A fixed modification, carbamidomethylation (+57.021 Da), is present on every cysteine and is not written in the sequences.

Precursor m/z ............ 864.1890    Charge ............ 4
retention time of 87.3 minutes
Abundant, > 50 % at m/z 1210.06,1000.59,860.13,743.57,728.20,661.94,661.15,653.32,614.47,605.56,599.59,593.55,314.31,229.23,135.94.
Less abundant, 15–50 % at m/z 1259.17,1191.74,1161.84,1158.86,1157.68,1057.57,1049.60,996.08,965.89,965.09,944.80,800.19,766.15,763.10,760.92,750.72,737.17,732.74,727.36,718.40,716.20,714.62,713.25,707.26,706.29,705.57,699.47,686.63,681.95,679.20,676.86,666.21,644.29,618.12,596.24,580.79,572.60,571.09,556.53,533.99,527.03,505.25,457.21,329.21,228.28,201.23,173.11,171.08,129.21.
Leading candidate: LDTNTSTYLMSLLANDTLNIVASDHR(+0.98)PFTTK (long shot, 10%) or LDTNTSTYLMSLLAN(+0.98)DTLNIVASDHRPFTTK (long shot, 10%) or LDTNTSTYLMSLLANDTLNIVASDHRPFTTK with an M+1 precursor (long shot, 5%) or LDTNTSTYLMSLLANDTLN(+0.98)IVASDHRPFTTK (long shot, 5%)
Neutral mass: 3452.727 Da
Peak labels for the first candidate: 135.94: imm. Y, 201.23: a2, 229.23: b2, 593.55: y5, 644.29: y17^3, 965.89: y17^2, 1057.57: y19^2, 1157.68: y21^2

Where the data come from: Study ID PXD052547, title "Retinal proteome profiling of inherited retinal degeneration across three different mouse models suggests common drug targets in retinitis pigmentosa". Source species: Mus musculus. Sample conditions: material: retina; genotype: RhoP23H/WT heterozygous; health: retinitis pigmentosa model (autosomal dominant). The proteins underwent trypsin digestion. Note that the data were acquired on Orbitrap Fusion Lumos with HCD fragmentation. Expect fragment mass errors of up to 0.5 m/z.